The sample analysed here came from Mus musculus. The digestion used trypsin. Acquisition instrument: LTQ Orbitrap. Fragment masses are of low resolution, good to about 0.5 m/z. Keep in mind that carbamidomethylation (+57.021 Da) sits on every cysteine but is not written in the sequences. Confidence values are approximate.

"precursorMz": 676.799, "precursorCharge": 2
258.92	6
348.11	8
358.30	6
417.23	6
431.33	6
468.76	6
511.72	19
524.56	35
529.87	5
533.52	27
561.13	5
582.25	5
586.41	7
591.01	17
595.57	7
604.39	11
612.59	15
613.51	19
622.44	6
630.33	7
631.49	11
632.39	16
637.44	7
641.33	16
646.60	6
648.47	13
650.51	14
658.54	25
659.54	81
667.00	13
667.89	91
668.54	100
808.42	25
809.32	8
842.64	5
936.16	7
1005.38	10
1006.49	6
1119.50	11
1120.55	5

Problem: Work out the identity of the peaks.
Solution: 348.11: y3 +NSK, 648.47: y5 +HY, 808.42: y6 +C, 468.76: y7^2+ +K, 533.52: y8^2+ +E, 591.01: y9^2+ +D, 641.33: y10^2+ +T, 417.23: b4, 1005.38: b8, 1119.50: b9 +N, 630.33: y5-H2O, 524.56: y8-H2O^2+, 632.39: y10-H2O^2+, 667.89: precursor-H2O^2+, 809.32: y6 13C, 1006.49: b8 13C, 1120.55: b9 13C

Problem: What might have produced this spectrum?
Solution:
* ATDEKCHYNSK | 0.99

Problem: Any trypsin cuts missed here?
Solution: Yes, 1: after K5.

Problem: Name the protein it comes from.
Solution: Cathepsin S (Ctss, O70370), residues 217 to 227.